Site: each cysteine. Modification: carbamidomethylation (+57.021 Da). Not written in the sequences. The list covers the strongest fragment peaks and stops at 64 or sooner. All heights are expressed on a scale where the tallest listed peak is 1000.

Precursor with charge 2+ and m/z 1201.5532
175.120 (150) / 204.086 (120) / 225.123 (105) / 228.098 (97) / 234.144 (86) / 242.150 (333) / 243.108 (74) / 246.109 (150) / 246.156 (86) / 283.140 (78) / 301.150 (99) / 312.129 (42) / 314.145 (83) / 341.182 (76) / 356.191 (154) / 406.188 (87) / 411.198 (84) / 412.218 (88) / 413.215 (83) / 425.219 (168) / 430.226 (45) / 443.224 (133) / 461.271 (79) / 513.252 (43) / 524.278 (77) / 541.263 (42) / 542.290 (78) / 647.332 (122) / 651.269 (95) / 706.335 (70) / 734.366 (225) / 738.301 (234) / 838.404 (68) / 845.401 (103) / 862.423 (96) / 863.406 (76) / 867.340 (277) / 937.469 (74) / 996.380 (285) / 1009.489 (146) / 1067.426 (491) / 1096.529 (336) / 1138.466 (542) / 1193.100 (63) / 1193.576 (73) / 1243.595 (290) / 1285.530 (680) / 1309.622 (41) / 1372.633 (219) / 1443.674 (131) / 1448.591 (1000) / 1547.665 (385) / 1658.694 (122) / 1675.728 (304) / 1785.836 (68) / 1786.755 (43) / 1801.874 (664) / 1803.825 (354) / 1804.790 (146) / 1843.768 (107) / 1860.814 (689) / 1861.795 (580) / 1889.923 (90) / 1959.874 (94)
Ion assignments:
y1 +R 175.12
y2 +A 246.16
y3 +C 406.19
y11^2 651.27
y12 +F 1448.59
y13 +V 1547.67
y14 +Q 1675.73
y16 +GQ 1860.81
y17 +V 1959.87
b2 +IQ 242.15
b3 +N 356.19
b4 +S 443.22
b5 +V 542.29
y14-NH3 1658.69
y15-NH3 1786.76
y16-NH3 1843.77
b2-NH3 225.12
b4-H2O 425.22
b5-H2O 524.28
b8-NH3 838.40
b9-NH3 937.47
int(NSV-H2O) 283.14
int(NSV) 301.15
int(GQQ) 314.15
int(VGQQ) 413.22
Potential peptides:
- IQNSVGQQVFFAAEESNM(+15.99)CAR, probability 99%
Modified residues: oxidation on M18
Theoretical neutral mass: 2401.0791 Da
Precursor error: +5.3 ppm
Source protein: Phospholipid scramblase (DPMN_119271, A0A9D4JMK2)
Protein positions: 120-140
Species: Dreissena polymorpha
Residues whose order the peaks leave open: I1-Q2, G6-Q7, F11-M18

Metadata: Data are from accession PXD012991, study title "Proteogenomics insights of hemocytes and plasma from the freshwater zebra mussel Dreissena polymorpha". Sample origin: Dreissena polymorpha. Proteolytic enzyme: trypsin. Spectra from Q Exactive.